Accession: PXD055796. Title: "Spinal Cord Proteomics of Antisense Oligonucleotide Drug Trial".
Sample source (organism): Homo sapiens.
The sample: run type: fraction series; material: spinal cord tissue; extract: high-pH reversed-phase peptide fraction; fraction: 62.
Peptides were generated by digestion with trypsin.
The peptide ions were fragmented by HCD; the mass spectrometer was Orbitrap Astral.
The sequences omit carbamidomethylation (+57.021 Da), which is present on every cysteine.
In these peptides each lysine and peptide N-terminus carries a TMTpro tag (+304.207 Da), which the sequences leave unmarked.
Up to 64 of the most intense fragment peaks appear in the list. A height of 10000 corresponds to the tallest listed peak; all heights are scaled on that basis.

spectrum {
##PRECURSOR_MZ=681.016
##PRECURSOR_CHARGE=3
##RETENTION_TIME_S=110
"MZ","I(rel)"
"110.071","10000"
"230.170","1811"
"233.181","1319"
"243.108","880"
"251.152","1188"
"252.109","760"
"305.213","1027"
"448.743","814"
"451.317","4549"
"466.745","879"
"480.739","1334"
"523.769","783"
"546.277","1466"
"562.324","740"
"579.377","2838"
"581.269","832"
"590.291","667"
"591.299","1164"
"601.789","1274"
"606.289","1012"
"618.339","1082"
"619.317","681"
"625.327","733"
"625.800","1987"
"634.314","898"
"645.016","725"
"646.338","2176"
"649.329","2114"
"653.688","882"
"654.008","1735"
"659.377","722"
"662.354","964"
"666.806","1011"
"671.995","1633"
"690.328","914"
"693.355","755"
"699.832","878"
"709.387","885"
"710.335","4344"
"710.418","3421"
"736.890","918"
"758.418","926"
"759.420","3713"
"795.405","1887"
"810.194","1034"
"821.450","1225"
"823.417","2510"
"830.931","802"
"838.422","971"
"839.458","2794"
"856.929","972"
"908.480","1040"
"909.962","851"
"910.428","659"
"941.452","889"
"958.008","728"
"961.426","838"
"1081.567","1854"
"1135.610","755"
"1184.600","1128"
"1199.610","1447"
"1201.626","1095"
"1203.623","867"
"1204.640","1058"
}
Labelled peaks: y1 +K (451.32) | y2 +Q (579.38) | y3 +M (710.42) | y4 +E (839.46) | y6 +NQ (1081.57) | y10(2+) (795.41) | b3 +M(+15.99)EE (710.34) | b4 +L (823.42) | b5(2+) +H (480.74) | b7(2+) +NQ (601.79) | y4-18 (821.45) | b3-64 (646.34) | b4-64 (759.42) | int(NQ) (243.11) | int(LH) (251.15) | int(HN) (252.11) | immonium H (110.07) | tag ion (305.21)
Peptide call: M(+15.99)EELHNQEMQK, confident, 99%
Mods: oxidation on M1; Organism: Homo sapiens; Measured neutral mass: 2040.026 Da